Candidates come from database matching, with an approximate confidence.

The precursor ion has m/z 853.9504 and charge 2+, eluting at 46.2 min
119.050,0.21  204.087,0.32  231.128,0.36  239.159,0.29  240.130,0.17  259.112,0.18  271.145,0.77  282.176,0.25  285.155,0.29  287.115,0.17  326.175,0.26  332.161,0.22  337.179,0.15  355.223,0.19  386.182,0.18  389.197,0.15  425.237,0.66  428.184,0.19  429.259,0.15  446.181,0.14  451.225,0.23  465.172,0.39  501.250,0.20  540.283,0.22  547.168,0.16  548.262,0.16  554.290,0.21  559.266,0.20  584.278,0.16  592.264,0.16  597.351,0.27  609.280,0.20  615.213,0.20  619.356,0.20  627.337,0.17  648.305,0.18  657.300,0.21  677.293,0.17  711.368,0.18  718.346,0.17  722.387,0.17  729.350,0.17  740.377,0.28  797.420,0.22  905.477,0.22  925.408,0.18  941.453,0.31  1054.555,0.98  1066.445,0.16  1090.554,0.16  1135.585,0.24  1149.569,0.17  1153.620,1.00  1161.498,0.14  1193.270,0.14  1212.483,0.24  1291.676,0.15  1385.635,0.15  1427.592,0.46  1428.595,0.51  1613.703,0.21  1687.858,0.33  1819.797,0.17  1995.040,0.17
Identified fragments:
554.290  y5
326.175  b3 +DPL
425.237  b4 +V
540.283  b5 +D
740.377  b7 +SL
797.420  b8 +G
941.453  b10 +SG
1054.555  b11 +I
1153.620  b12 +V
609.280  b6-H2O
722.387  b7-H2O
1135.585  b12-H2O
Match: DPLVDSLGSGIVYSALT (prob. 99%)
Modified residues: none
Calculated mass: 1705.8774 Da
Precursor mass error: +5.2 ppm
Bonds covered: 8 of 16
Species: Homo sapiens
Stretches of unproven order: D1-L3, S6-L7, S9-G10, Y13-T17

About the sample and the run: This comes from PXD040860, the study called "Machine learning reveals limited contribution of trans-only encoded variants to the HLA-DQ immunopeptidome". The sample analysed here came from Homo sapiens. The samples were not digested with a protease. Instrument of acquisition: TripleTOF 5600.